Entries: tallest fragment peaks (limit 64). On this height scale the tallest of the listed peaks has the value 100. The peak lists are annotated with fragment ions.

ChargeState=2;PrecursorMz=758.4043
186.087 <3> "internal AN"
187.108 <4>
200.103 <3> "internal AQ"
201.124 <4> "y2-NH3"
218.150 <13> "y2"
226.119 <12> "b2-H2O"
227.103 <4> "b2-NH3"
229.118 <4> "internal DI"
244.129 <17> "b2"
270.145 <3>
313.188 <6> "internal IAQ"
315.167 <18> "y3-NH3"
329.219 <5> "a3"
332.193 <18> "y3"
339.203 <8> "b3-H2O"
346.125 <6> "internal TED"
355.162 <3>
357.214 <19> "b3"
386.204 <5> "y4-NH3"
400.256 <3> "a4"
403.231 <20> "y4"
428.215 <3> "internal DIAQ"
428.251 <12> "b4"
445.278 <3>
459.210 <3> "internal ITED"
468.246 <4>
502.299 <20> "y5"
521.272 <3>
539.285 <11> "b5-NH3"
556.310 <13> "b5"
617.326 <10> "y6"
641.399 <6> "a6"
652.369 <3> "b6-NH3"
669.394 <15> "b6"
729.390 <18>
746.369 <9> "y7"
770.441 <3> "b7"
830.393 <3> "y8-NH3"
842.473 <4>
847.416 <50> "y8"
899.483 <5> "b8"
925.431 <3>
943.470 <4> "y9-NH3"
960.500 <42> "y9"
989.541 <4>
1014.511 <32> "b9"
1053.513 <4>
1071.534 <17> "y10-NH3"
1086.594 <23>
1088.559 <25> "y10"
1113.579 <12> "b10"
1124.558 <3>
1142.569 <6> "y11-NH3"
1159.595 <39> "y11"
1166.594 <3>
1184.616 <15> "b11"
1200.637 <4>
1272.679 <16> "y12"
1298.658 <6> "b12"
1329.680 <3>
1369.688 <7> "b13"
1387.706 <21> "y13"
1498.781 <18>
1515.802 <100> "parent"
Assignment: KDIAQITEDVANAK (99%)
PTMs: none; Calculated monoisotopic mass: 1514.7940 Da; Mass error: +0.0 ppm; Matched intensity: 86%; Bond coverage: 13 of 13; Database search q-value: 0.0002; Organism: Saccharomyces cerevisiae; Order not fixed by the main ion series: none

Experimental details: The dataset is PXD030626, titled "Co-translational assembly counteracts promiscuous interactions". Biological source: Saccharomyces cerevisiae. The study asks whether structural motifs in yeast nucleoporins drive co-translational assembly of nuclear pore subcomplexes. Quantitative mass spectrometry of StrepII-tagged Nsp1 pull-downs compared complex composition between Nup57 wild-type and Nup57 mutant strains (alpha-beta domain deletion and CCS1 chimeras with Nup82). Sample conditions: material: affinity pull-down eluate. Protein cleavage by trypsin. The mass spectrometer was Orbitrap Fusion Lumos. The peak lists were processed by MaxQuant, which moves fragments of known charge to their 1+ m/z.